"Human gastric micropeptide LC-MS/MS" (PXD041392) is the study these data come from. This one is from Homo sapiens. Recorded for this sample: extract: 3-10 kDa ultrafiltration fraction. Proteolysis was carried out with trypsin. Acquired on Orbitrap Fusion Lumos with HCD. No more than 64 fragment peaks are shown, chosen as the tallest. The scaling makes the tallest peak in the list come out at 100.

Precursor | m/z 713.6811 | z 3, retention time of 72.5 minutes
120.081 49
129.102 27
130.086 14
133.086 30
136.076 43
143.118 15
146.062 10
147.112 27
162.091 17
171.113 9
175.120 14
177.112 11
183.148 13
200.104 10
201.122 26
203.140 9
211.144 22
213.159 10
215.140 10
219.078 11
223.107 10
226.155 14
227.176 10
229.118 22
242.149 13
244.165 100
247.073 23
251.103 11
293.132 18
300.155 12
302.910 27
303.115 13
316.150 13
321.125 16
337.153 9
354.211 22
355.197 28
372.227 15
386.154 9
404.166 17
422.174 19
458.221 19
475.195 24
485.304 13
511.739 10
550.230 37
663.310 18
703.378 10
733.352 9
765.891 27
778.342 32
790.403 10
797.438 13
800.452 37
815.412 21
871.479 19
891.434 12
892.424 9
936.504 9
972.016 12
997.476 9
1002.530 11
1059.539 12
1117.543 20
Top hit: [Delta:H(2)C(2)]-M[Oxidation]FTAGIDLMDMASDILQPK
How sure: fairly high, 90%
Could also be: nothing close
Modifications: an acetaldehyde adduct on the N-terminus and oxidation on M1; Calculated mass: 2138.0098 Da; Intensity explained: 65%; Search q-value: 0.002; Residues whose order the peaks leave open: M1-F2, A4-G5, S13-I15
Ions assigned: 120.08 [F immonium]; 129.10 [y1-H2O]; 130.09 [y1-NH3]; 143.12 [int GI-CO]; 146.06 [a1]; 147.11 [y1]; 171.11 [int GI]; 201.12 [int ID-CO]; 219.08 [int MD-CO]; 226.16 [y2-H2O]; 227.18 [int IL]; 229.12 [int ID]; 242.15 [int LQ]; 244.17 [y2]; 247.07 [int MD]; 293.13 [a2]; 303.12 [b2-H2O]; 316.15 [int SDI]; 321.13 [b2]; 354.21 [y3-H2O]; 355.20 [y3-NH3]; 372.23 [y3]; 404.17 [b3-H2O]; 422.17 [b3]; 475.20 [b4-H2O]; 485.30 [y4]; 550.23 [b5]; 663.31 [b6]; 778.34 [b7]; 800.45 [y7]; 815.41 [y15-NH3^2]; 871.48 [y8]; 891.43 [b8]; 1002.53 [y9]; 1117.54 [y10]